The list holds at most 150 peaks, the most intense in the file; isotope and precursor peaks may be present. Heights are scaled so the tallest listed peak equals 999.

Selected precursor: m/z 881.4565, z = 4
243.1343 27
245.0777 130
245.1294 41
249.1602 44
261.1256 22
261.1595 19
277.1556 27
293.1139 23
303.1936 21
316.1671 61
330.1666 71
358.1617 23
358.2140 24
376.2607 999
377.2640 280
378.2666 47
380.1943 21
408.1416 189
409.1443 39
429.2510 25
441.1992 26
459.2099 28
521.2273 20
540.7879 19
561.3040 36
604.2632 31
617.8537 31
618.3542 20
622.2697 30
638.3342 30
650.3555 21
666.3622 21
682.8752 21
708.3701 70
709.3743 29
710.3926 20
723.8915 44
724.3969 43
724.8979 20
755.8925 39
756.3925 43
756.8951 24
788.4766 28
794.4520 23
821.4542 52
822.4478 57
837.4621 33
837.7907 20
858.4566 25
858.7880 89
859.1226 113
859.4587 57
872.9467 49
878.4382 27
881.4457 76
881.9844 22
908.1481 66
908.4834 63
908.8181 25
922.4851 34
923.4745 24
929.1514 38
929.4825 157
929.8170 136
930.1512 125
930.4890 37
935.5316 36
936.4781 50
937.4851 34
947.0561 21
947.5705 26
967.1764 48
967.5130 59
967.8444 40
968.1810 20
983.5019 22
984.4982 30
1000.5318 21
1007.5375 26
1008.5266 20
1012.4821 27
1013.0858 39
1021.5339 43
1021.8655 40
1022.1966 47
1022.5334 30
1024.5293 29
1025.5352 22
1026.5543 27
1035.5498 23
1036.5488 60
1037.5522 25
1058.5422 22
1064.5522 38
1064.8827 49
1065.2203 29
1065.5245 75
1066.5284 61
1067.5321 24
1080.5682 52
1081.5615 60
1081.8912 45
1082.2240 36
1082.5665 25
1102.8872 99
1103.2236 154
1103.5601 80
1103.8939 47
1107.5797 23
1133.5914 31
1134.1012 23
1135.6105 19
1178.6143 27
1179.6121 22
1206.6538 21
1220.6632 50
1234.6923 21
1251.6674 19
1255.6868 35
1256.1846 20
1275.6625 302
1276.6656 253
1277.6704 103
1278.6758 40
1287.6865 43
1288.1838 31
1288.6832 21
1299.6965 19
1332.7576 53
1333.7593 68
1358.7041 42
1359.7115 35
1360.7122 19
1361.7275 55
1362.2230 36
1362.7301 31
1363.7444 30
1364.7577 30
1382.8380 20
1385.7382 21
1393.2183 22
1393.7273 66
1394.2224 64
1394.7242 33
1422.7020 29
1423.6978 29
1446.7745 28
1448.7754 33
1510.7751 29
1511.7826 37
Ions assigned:
330.1666 b3
441.1992 b4-H2O
459.2099 b4
561.3040 y5
604.2632 b5-H2O
622.2697 b5
638.3342 y11++
708.3701 y6
709.3743 y6 M+1
821.4542 y7
858.4566 y22+++
858.7880 y22+++ M+1
859.1226 y22+++ M+2
859.4587 y22+++ M+3
929.1514 y24+++
929.4825 y24+++ M+1
929.8170 y24+++ M+2
930.1512 y24+++ M+3
936.4781 y8
937.4851 y8 M+1
1065.5245 y9
1066.5284 y9 M+1
1067.5321 y9 M+2
1178.6143 y10
1179.6121 y10 M+1
1275.6625 y11
1276.6656 y11 M+1
1277.6704 y11 M+2
1278.6758 y11 M+3
1358.7041 y12-CH4SO
1359.7115 y12-CH4SO M+1
1360.7122 y12-CH4SO M+2
1393.2183 y24++
1393.7273 y24++ M+1
1394.2224 y24++ M+2
1394.7242 y24++ M+3
1422.7020 y12
1423.6978 y12 M+1
Best match: TLDEYIPDPVRPTDQPFLM[Oxidation]PIEDIFSIEGR at M+3, high, 85%
PTMs: oxidation on M19 | Chemical formula: C159H243N37O51S | Calculated mass: 3518.7279 Da | Neutral mass: 3521.797 Da (M+3 peak) | Order not fixed by the main ion series: T1-D3, P7-D8, P9-L18, S26-R30

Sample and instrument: The sample: material: groundwater filter biomass (0.2 µm); setting: karstic carbonate rock aquifer groundwater; extract: phenol-chloroform protein extract, in-gel tryptic digest. Proteolysis was carried out with trypsin. Run on Q Exactive HF, fragmented with HCD.